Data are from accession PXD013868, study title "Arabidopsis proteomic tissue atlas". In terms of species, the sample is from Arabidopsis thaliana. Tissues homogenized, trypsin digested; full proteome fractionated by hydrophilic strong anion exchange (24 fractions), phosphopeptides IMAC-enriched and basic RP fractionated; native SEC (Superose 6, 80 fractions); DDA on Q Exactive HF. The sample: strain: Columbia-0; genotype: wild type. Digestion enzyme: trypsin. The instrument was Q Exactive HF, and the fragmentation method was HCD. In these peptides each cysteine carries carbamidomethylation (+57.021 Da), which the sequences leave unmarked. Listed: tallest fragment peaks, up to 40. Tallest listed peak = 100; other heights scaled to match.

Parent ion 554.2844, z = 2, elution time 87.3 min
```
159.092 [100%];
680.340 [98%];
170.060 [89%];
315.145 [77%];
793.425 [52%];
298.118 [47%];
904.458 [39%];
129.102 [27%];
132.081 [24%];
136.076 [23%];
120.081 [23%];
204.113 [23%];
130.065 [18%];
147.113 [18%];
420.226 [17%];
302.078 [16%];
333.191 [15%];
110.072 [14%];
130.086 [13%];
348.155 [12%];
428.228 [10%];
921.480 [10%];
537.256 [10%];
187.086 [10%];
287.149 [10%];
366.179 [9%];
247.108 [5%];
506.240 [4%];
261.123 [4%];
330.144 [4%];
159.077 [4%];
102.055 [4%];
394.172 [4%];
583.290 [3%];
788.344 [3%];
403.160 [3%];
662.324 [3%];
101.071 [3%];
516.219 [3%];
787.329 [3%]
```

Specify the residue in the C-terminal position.
Lysine, written K.

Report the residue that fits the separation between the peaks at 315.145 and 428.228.
The difference is 113.083, which corresponds to leucine or isoleucine (L/I), residue mass 113.084.

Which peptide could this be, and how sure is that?
1. WQIPYSWK (high, 99%)

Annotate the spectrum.
y1+ 147.11, y2+ 333.19, y3+ 420.23, y4+ 583.29, y5+ 680.34, y6+ 793.43, y7+ 921.48, b2+ 315.15, b3+ 428.23, y1-H2O+ 129.10, y1-NH3+ 130.09, y5-H2O+ 662.32, y7-NH3+ 904.46, b2-NH3+ 298.12, a2+ 287.15, internal PY 261.12, internal PYS-H2O 330.14, internal PYS 348.16, imm Q 101.07, imm Y 136.08, imm W 159.09

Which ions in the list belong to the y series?
y1, y2, y3, y4, y5, y6 and y7.